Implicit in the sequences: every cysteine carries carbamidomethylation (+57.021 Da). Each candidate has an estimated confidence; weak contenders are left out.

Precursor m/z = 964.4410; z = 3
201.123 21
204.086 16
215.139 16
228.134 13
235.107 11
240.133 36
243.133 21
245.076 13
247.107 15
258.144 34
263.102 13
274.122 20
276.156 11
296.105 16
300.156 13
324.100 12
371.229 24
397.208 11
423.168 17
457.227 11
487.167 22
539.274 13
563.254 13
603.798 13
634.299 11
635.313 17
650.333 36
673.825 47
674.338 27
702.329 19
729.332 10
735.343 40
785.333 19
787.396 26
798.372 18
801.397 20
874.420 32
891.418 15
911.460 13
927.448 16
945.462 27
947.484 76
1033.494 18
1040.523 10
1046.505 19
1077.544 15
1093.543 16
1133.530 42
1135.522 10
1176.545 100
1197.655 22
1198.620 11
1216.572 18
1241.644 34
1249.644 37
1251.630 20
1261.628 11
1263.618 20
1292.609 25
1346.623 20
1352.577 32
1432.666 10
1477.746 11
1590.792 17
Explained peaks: y2 +EK (276.16), y6 (650.33), y7 +H (787.40), y8 +S (874.42), y9 +A (945.46), y10 +T (1046.51), y11 +S (1133.53), b2 +EK (258.14), b3 +L (371.23), y9-H2O (927.45), y12-CH4SO (1216.57), b2-H2O (240.13), int ALD (300.16), int CYV (423.17)
Best match: EKLCYVALDFDQEM[+15.9949]STASHSSSLEK, 90%
Modifications: oxidation on M14; Calculated mass: 2890.3001 Da; Cleavages seen: 9 of 24; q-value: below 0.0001

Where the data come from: The sample was sourced from Schistosoma mansoni. Experimental condition: material: male posterior third (back end); time: adult, 45 days after mouse infection; sex: male. Peptides were produced with trypsin as the protease.